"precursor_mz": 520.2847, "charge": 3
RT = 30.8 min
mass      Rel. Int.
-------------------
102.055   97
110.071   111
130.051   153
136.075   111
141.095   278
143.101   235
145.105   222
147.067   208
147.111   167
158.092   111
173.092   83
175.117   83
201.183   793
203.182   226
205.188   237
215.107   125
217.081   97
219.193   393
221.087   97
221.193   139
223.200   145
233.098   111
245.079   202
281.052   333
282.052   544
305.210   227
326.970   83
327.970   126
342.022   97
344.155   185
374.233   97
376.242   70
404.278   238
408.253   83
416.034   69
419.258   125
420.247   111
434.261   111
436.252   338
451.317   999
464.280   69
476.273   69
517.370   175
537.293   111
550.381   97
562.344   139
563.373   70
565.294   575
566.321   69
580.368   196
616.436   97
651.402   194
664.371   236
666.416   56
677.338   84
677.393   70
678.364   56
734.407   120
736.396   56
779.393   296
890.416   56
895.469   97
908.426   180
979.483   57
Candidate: [iTRAQ8plex]-MEVDEAEK[iTRAQ8plex], 90%
Modified residues: an iTRAQ 8-plex tag on the N-terminus and an iTRAQ 8-plex tag on K8; Elemental formula: C52[13C]14H111N15[15N]2O23S; Error: +9.8 ppm; Matched intensity: 32%; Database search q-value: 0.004; Source protein: 26S proteasome non-ATPase regulatory subunit 1 (PSMD1, Q99460); Position in protein: 854-861; Organism: Homo sapiens; Neutral mass: 1557.832 Da
Marked peaks: 451.317 is y1, 565.294 is b2, 436.252 is b1, 779.393 is b4, 664.371 is b3, 580.368 is y2, 651.402 is y3, 908.426 is b5, 562.344 is y2-H2O, 537.293 is a2, 895.469 is y5, 102.055 is imm(E), 408.253 is a1, 979.483 is b6, 890.416 is b5-H2O

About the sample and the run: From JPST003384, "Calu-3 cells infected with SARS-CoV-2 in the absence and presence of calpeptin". Organism: Homo sapiens. Sample conditions: strain: Calu-3; material: cells. Proteins were digested with trypsin. Instrument = TripleTOF 5600.